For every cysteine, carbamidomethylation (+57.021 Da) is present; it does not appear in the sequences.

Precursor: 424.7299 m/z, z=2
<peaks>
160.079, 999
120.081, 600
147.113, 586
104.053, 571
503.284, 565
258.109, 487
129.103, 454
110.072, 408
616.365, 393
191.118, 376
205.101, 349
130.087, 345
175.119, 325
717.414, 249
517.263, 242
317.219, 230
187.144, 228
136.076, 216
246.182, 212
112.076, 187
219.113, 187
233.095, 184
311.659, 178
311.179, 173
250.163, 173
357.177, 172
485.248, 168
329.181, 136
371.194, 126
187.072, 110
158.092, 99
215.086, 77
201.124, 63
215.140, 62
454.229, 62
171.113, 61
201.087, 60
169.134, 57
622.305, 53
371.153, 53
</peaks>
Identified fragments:
  147.113 y1
  246.182 y2
  317.219 y3
  503.284 y5
  616.365 y6
  717.414 y7
  233.095 b2
  129.103 y1-H2O
  130.087 y1-NH3
  215.086 b2-H2O
  205.101 a2
  258.109 int(GEA)
  357.177 int(GEAV)
  371.194 int(IGEA)
  104.053 imm(M)
Top hit: MTIGEAVK
Confidence: 99%
Mods: none; Elemental formula: C36H65N9O12S; Theoretical neutral mass: 847.4473 Da; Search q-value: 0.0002; Measured neutral mass: 847.445 Da; Stretches of unproven order: G4-E5

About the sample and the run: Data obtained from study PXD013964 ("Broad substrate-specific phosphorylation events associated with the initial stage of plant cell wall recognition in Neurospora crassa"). The specimen is from Neurospora crassa. Recorded for this sample: strain: FGSC 2489; genotype: wild type; medium: Vogel's salts, pre-grown on 2% sucrose; treatment: D-galacturonic acid + L-rhamnose; dose: 1 mM each; time: 2 minute. Digestion of the proteins employed trypsin. Spectra were acquired on Q Exactive.